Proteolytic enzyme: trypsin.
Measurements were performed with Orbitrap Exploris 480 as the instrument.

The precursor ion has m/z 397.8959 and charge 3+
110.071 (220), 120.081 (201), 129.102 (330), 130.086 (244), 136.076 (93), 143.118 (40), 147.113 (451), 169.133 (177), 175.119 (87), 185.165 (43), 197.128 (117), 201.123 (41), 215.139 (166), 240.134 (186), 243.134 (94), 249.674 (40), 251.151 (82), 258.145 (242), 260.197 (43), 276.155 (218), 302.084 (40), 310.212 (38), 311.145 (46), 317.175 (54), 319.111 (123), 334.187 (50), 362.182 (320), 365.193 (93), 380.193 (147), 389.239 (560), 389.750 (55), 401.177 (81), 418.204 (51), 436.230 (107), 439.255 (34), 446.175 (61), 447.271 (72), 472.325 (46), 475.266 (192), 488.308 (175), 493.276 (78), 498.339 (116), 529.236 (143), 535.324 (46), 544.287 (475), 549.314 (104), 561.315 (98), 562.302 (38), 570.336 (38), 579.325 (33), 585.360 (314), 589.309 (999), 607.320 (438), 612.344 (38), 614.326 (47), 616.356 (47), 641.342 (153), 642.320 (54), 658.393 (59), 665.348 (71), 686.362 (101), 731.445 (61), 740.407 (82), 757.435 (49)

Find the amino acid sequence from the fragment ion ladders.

The neutral mass of the precursor (m/z 397.8959, 3+) is 1190.666 Da.

y series, C-terminal end first, starting from the mass of water plus a proton (19.018):
y1 147.113: +128.095 = K
y2 276.155: +129.042 = E
y3 389.239: +113.084 = L/I
y4 488.308: +99.069 = V
y5 585.360: +97.052 = P
MH+ minus the last y ion: 606.31 = an unread stretch

b ladder, starting at 1.007 for a proton, read from the N-terminus:
b2 243.134: +242.127 = a gap, perhaps E + L/I, or K + N
b3 380.193: +137.059 = H
b4 493.276: +113.083 = L/I
b5 607.320: +114.044 = N

Partial sequence: {242.127}HLNPVLEK. Read L as L or I.

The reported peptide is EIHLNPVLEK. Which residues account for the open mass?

EI accounts for the 242.127 gap (calc. 242.127).
The peptide's calculated mass is 1190.666 Da.

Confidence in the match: confident, 99%
Assigned peaks:
110.071 → imm H
129.102 → y1-H2O+
130.086 → y1-NH3+
147.113 → y1+
169.133 → internal PV-CO
197.128 → internal PV
215.139 → a2+
243.134 → b2+
251.151 → internal IH
258.145 → y2-H2O+
276.155 → y2+
310.212 → internal PVL
362.182 → b3-H2O+
365.193 → internal HLN
380.193 → b3+
389.239 → y3+
439.255 → internal PVLE
475.266 → b4-H2O+
488.308 → y4+
493.276 → b4+
579.325 → a5+
585.360 → y5+
589.309 → b5-H2O+
607.320 → b5+
686.362 → b6-H2O+